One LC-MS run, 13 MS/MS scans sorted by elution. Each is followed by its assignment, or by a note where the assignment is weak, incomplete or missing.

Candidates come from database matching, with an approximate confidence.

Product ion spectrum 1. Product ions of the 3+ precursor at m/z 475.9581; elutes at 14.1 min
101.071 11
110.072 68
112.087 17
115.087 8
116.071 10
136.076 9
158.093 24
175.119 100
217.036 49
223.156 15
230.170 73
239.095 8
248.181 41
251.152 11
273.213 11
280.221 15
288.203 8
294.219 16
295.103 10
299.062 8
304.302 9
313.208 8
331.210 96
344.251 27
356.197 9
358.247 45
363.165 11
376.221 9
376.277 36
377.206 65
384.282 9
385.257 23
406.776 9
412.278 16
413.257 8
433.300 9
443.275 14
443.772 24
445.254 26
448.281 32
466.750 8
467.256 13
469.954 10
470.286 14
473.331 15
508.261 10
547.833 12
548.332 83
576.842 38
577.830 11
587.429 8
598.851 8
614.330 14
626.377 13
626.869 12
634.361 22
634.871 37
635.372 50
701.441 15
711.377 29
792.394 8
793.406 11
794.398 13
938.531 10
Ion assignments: y1 +R at 175.119; y3 +GV at 331.210; y6 +PAD at 614.330; y7 +P at 711.377; y7++ at 356.197; b1 +[+229.1629]-K[+229.1629] at 587.429; b1++ at 294.219; b2++ +Q at 358.247; b3++ +P at 406.776; b6++ +PAD at 548.332; b7++ +G at 576.842; b8++ +V at 626.377; y1-NH3 at 158.093; precursor-H2O+++ at 469.954; precursor-NH3+++ at 470.286; imm. Q at 101.071; imm. R-NH3 at 112.087; cleaved tag at 230.170
Possible peptides:
- [+229.1629]-K[+229.1629]QPPADGVR [0.99]

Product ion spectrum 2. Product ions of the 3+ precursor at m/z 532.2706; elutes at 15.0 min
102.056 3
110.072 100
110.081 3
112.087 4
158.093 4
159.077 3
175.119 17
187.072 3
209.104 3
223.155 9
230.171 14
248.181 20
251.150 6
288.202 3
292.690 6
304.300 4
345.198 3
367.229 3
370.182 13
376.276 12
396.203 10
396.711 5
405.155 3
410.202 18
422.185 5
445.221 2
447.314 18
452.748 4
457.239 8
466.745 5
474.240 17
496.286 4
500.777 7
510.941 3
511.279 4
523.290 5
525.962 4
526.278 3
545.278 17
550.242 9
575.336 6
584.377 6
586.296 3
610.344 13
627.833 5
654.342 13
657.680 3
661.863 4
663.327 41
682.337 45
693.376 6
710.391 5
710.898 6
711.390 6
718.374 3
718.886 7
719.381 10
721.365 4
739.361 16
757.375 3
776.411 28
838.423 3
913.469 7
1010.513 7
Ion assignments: y1 +R at 175.119; y3 +SC[+57.0215] at 422.185; y4 +Q at 550.242; y5 +L at 663.327; y6 +I at 776.411; y7 +H at 913.469; y7++ at 457.239; b2 +[+229.1629]-ED at 474.240; b3 +A at 545.278; b4 +H at 682.337; b5++ +H at 410.202; b6++ +I at 466.745; b7++ +L at 523.290; y1-NH3 at 158.093; y3-NH3 at 405.155; a4 at 654.342; int DA-CO at 159.077; int DA at 187.072; int AH at 209.104; int HI-CO at 223.155; int HI at 251.150; imm. E at 102.056; imm. H at 110.072; imm. R-NH3 at 112.087; cleaved tag at 230.171
Possible peptides:
- [+229.1629]-EDAHHILQSC[+57.0215]R [0.99]

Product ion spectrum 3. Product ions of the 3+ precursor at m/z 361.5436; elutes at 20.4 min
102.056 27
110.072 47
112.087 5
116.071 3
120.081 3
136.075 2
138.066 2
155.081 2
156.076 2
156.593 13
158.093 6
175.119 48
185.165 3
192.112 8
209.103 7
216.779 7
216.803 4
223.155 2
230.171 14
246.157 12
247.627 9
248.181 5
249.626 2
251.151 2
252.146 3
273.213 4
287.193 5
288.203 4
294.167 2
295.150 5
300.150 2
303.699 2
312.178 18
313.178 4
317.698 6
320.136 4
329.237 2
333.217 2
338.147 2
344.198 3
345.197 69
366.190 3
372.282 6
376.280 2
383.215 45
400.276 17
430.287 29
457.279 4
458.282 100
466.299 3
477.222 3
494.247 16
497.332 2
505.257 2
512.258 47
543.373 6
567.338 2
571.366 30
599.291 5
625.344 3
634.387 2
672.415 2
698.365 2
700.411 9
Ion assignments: y1 +R at 175.119; y2 +H at 312.178; y2++ at 156.593; y3 +A at 383.215; y3++ at 192.112; y4 +E at 512.258; y5 +L at 625.344; y5++ at 313.178; b1 +[+229.1629]-D at 345.197; b2 +L at 458.282; b3 +L at 571.366; b4 +E at 700.411; y1-NH3 at 158.093; y2-H2O at 294.167; y2-NH3 at 295.150; y3-NH3 at 366.190; y4-H2O at 494.247; y4-H2O++ at 247.627; a2 at 430.287; a3 at 543.373; a4 at 672.415; int AH at 209.103; int EAH-H2O at 320.136; int EAH at 338.147; imm. E at 102.056; imm. H at 110.072; imm. R-NH3 at 112.087; cleaved tag at 230.171
Possible peptides:
- [+229.1629]-DLLEAHR [0.90]

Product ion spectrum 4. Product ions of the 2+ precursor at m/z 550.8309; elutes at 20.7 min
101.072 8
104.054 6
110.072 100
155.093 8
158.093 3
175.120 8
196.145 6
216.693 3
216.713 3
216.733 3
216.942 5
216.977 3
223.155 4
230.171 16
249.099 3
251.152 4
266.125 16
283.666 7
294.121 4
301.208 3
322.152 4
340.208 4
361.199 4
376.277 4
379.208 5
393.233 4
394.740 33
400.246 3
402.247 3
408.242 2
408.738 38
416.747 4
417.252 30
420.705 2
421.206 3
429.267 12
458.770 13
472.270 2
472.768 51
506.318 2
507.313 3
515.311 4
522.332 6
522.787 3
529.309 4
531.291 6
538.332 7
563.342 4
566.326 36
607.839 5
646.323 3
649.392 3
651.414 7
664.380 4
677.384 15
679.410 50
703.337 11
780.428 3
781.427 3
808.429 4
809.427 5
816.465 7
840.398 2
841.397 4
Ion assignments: none
Possible peptides: no reliable match

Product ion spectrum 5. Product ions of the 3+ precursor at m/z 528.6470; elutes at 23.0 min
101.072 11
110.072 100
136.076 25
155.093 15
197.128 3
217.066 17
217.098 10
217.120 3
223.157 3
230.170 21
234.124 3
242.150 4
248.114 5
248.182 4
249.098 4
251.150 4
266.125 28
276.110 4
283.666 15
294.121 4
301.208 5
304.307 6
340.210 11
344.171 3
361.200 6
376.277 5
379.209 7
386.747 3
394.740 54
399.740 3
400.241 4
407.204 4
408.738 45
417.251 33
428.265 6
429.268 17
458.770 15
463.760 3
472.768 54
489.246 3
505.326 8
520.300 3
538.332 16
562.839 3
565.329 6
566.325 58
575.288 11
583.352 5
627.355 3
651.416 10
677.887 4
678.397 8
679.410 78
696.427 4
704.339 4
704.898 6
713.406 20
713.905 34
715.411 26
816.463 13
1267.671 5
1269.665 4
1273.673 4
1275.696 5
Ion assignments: y1 +K[+229.1629] at 376.277; y4++ +EFK[+229.1629] at 505.326; y5++ +D at 562.839; y6++ +E at 627.355; b3 +[+229.1629]-TED at 575.288; b4 +E at 704.339; cleaved tag at 230.170
Possible peptides:
- [+229.1629]-TEDEFK[+229.1629]K[+229.1629] [0.90]

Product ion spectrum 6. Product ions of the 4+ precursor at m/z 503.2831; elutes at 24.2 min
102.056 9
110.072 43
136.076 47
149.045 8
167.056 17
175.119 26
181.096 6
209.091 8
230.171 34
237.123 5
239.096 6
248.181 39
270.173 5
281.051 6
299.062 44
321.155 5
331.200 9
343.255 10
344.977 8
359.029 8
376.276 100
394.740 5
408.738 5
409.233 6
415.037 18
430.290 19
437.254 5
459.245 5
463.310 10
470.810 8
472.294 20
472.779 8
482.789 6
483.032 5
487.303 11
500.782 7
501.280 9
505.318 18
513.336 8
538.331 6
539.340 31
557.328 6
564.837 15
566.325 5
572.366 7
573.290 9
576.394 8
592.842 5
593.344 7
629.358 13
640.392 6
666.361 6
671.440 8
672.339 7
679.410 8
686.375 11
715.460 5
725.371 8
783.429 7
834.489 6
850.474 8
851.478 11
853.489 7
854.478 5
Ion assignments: y1 +K[+229.1629] at 376.276; y2 +E at 505.318; b1 +[+229.1629]-L at 343.255; b2 +S at 430.290; b6++ at 564.837; b7++ +E at 629.358; y2-H2O at 487.303; imm. E at 102.056; cleaved tag at 230.171
Possible peptides:
- [+229.1629]-LSPEDK[+229.1629]ETM[+15.9949]EK[+229.1629] [0.99]

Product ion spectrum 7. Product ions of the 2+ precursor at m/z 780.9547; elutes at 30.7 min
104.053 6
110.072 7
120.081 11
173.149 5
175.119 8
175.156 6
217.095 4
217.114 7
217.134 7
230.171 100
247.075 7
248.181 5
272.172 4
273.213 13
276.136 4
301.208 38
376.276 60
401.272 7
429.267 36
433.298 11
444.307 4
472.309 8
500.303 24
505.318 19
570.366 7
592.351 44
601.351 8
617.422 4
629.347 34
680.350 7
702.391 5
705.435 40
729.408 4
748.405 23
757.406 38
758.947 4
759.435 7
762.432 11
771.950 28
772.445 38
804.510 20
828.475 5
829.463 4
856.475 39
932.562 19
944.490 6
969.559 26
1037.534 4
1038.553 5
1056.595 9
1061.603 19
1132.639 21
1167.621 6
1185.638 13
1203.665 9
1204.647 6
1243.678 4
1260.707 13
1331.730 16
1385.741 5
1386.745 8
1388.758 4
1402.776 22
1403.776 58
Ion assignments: y1 +K[+229.1629] at 376.276; y2 +E at 505.318; y3 +S at 592.351; y4 +L at 705.435; y5 +V at 804.510; y6 +Q at 932.562; y7 +E at 1061.603; y8 +A at 1132.639; y9 +Q at 1260.707; b1 +[+229.1629]-A at 301.208; b2 +Q at 429.267; b3 +A at 500.303; b4 +E at 629.347; b5 +Q at 757.406; b6 +V at 856.475; b7 +L at 969.559; b8 +S at 1056.595; b9 +E at 1185.638; y9-NH3 at 1243.678; b9-H2O at 1167.621; a1 at 273.213; a2 at 401.272; a3 at 472.309; a4 at 601.351; a5 at 729.408; a6 at 828.475; precursor-H2O++ at 771.950; precursor-NH3++ at 772.445; cleaved tag at 230.171
Possible peptides:
- [+229.1629]-AQAEQVLSEK[+229.1629] [0.99]

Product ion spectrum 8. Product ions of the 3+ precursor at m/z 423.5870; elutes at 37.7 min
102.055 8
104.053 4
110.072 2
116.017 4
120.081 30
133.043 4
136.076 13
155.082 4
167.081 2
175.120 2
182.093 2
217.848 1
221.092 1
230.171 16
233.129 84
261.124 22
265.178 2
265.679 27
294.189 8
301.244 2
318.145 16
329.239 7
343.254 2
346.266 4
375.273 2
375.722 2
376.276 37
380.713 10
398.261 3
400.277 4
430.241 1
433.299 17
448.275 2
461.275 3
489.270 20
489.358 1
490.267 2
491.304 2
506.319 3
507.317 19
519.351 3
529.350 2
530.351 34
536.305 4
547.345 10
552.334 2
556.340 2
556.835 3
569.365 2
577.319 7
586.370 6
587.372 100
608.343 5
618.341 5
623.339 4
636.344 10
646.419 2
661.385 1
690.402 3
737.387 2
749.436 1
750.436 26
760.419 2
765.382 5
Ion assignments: y1 +K[+229.1629] at 376.276; y2 +C[+57.0215] at 536.305; y3 +S at 623.339; b1 +[+229.1629]-L at 343.254; b2 +G at 400.277; b3 +F at 547.345; b4 +V at 646.419; a3 at 519.351; imm. F at 120.081; imm. C(cam) at 133.043; cleaved tag at 230.171
Possible peptides:
- [+229.1629]-LGFVSC[+57.0215]K[+229.1629] [0.99]

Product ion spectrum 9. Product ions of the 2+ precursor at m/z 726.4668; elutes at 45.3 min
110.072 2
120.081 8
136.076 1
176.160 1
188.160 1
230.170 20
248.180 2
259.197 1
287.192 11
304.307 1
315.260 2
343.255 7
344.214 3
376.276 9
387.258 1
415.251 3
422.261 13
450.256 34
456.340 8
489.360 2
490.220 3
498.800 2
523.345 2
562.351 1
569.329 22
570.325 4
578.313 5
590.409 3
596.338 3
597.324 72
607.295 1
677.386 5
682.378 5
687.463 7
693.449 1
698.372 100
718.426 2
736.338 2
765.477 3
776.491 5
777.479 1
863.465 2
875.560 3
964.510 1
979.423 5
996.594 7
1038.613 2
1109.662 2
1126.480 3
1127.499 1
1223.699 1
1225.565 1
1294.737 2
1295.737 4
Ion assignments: y1 +K[+229.1629] at 376.276; y3 +IT at 590.409; y4 +P at 687.463; y7 +PPD at 996.594; y7++ at 498.800; b1 +[+229.1629]-I at 343.255; b2 +I at 456.340; b5 +PPD at 765.477; a1 at 315.260; cleaved tag at 230.170
Possible peptides:
- [+229.1629]-IIPPDPITK[+229.1629] [0.90]

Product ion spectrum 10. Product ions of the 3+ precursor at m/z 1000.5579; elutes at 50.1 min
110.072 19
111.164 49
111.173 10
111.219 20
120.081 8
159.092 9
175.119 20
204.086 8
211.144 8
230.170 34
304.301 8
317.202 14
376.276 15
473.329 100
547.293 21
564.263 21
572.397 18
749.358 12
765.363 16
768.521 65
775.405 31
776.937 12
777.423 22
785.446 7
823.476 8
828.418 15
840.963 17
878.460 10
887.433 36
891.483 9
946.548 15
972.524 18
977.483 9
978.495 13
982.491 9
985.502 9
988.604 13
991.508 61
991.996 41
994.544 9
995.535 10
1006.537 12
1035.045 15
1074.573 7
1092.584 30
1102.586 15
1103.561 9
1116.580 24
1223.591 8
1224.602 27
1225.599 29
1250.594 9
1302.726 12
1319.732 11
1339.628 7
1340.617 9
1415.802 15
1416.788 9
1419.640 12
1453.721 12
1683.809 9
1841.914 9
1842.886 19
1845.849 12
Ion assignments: y1 +K[+229.1629] at 376.276; y2 +P at 473.329; y3 +V at 572.397; y5 +PV at 768.521; y7 +GY at 988.604; y10 +TTE at 1319.732; b4 at 765.363; b5 +L at 878.460; b7 +LT at 1092.584; b9 +PL at 1302.726; b10 +L at 1415.802; b11++ +H at 776.937; b12++ +Q at 840.963; b13++ +T at 891.483; b15++ +TE at 1006.537; b16++ +G at 1035.045; b17++ +Y at 1116.580; b7-H2O at 1074.573; precursor-H2O+++ at 994.544; imm. H at 110.072; cleaved tag at 230.170
Possible peptides:
- [+229.1629]-EYQDLLTPLLHQTTEGYPVVPK[+229.1629] [0.99]

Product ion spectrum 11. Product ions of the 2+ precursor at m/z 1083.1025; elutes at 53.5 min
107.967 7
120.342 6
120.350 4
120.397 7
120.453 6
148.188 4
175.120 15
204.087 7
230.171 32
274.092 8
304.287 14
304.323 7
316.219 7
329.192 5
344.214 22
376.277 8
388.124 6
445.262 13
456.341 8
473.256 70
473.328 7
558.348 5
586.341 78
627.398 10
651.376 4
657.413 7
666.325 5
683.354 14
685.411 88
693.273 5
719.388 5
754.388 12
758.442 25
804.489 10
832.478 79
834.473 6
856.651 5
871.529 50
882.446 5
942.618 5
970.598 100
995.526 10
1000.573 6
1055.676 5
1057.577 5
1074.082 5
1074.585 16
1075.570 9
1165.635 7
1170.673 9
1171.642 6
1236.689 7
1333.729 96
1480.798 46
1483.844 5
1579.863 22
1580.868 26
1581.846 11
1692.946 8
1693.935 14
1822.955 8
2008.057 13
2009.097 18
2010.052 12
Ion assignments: y1 +R at 175.120; y5 at 683.354; y6 +A at 754.388; y7 +Q at 882.446; y8 +L at 995.526; y10 +GI at 1165.635; y11 +A at 1236.689; y12 +P at 1333.729; y13 +F at 1480.798; y14 +V at 1579.863; y15 +I at 1692.946; b1 +[+229.1629]-N at 344.214; b2 +E at 473.256; b3 +I at 586.341; b4 +V at 685.411; b5 +F at 832.478; b7 +PA at 1000.573; b8 +G at 1057.577; b9 +I at 1170.673; y5-NH3 at 666.325; a1 at 316.219; a2 at 445.262; a3 at 558.348; a4 at 657.413; a5 at 804.489; precursor-H2O++ at 1074.082; precursor-NH3++ at 1074.585; cleaved tag at 230.171; y14 M+1 at 1580.868; y15 M+1 at 1693.935
Possible peptides:
- [+229.1629]-NEIVFPAGILQAPFYTR [0.99]

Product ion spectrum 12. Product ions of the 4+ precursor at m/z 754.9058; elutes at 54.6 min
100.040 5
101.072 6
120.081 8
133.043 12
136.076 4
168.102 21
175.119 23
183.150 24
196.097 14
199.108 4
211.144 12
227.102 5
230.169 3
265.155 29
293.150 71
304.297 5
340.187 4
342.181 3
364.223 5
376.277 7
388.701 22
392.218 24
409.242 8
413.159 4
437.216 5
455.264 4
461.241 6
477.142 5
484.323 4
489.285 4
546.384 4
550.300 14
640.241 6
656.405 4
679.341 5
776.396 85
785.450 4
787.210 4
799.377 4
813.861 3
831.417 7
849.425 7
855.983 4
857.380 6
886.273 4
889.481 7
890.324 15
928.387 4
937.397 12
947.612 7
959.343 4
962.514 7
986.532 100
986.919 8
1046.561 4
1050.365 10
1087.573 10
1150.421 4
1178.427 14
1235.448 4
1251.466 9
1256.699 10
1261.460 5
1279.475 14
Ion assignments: y1 +R at 175.119; y4 +PIV at 484.323; y6 +AT at 656.405; y7 +E at 785.450; y9 +NF at 1046.561; y11 +PL at 1256.699; y15++ at 855.983; b3 +[+229.1629]-SAT at 489.285; b6 +LC[+57.0215]S at 849.425; b7 +L at 962.514; b6-H2O at 831.417; imm. F at 120.081; imm. C(cam) at 133.043; cleaved tag at 230.169
Possible peptides:
- [+229.1629]-SATLC[+57.0215]SLPSC[+57.0215]PPFIPLNFEATPIVR [0.90]

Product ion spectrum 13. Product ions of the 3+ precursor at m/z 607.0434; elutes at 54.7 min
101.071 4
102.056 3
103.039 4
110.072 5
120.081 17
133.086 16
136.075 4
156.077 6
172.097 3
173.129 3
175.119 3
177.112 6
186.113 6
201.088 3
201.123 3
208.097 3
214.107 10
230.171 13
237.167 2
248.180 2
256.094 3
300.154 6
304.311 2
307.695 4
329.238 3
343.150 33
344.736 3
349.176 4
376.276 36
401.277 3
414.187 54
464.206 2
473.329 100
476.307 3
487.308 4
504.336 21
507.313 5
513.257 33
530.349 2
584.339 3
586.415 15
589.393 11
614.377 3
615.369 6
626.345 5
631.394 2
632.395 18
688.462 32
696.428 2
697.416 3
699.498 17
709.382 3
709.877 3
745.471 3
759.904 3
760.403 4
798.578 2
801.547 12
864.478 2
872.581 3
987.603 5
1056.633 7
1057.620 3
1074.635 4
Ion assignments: y1 +K[+229.1629] at 376.276; y2 +Q at 504.336; y3 +Q at 632.395; y4 +L at 745.471; b1 +[+229.1629]-V at 329.238; b2 +F at 476.307; b3 +L at 589.393; b4 +V at 688.462; b5 +I at 801.547; b6 +A at 872.581; b7 +D at 987.603; b8 +S at 1074.635; y2-NH3 at 487.308; y3-NH3 at 615.369; b8-H2O at 1056.633; int IAD at 300.154; imm. Q at 101.071; imm. F at 120.081; cleaved tag at 230.171
Possible peptides:
- [+229.1629]-VFLVIADSLQQK[+229.1629] [0.99]

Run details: Sampled organism(s): Rattus norvegicus. Proteolysis: trypsin. Fragment spectra were generated by HCD and measured on Q Exactive HF.